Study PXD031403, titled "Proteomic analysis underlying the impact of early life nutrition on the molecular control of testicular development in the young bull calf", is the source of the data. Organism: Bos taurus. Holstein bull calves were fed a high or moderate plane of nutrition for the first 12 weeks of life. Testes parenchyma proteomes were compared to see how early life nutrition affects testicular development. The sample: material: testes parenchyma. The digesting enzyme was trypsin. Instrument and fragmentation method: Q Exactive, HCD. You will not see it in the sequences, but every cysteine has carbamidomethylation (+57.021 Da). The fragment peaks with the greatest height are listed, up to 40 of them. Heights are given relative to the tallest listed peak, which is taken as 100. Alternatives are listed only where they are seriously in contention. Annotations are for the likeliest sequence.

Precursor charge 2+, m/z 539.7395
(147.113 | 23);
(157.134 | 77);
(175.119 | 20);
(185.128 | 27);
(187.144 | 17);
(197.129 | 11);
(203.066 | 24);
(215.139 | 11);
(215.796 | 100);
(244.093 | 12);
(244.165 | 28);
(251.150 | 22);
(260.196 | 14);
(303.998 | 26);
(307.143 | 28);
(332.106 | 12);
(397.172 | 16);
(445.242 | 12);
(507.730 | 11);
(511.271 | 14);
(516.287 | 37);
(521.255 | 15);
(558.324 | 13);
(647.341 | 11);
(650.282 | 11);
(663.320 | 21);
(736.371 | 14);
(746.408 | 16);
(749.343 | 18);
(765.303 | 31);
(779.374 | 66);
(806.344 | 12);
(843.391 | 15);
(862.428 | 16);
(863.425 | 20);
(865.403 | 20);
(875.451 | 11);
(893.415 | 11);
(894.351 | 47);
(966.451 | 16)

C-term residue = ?
The residue is lysine (K).

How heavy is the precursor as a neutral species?
In daltons, 1077.464, from (m/z − 1.00728) × 2.

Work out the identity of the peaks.
m/z 147.113: y1 +K
m/z 307.143: y2 +C
m/z 650.282: y5 +EDV
m/z 765.303: y6 +D
m/z 894.351: y7 +E
m/z 185.128: b2 +AL
m/z 157.134: a2

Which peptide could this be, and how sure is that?
ALEDEDVCK [99%]

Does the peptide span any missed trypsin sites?
Missed cleavages: none.